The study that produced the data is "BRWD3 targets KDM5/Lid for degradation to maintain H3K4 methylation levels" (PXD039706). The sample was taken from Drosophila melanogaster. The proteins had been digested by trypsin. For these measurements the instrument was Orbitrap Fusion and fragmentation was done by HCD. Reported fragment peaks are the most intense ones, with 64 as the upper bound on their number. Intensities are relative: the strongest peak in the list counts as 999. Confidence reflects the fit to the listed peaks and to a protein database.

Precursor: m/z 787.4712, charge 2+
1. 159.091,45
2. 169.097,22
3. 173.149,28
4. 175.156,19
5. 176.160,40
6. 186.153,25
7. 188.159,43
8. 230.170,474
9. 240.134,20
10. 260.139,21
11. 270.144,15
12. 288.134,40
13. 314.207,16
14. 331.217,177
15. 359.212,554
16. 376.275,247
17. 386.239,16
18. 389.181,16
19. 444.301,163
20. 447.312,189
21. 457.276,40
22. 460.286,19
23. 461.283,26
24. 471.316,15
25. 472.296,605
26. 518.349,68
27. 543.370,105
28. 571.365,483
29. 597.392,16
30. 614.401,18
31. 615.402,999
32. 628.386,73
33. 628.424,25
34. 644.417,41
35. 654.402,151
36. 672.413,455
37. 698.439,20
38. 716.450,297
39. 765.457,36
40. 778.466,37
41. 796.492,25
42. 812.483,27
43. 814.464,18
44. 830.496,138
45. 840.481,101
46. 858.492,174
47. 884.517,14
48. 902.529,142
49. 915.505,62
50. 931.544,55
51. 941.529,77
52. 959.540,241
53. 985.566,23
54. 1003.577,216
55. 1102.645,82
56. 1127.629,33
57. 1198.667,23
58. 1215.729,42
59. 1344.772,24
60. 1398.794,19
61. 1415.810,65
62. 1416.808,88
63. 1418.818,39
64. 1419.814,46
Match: [+229.1629]-ELVTWTPAAK[+229.1629] [99%]
Molecular formula: C68[13C]8H122N14[15N]2O19 | Share of listed intensity explained: 89% | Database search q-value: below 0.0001 | Protein match: Nucleoside diphosphate kinase (awd, P08879) | Species: Drosophila melanogaster
Peak annotations:
mz,ion
615.40,y4
472.30,b2
359.21,b1
571.37,b3
230.17,whole tag
672.41,b4
716.45,y5
376.28,y1
959.54,b6
1003.58,y7
447.31,y2
331.22,a1
858.49,b5
444.30,a2
654.40,b4-H2O
902.53,y6
830.50,a5
543.37,a3
840.48,b5-H2O
1102.65,y8
941.53,b6-H2O
518.35,y3
931.54,a6
159.09,imm W
1215.73,y9
644.42,a4
288.13,internal-TW
778.47,prec-H2O²⁺
1127.63,b8
985.57,y7-H2O
1198.67,b9
169.10,internal-PA
260.14,internal-TW-CO
698.44,y5-H2O
240.13,internal-PAA
389.18,internal-TWT
597.39,y4-H2O
314.21,internal-LVT
270.14,internal-TPA
884.52,y6-H2O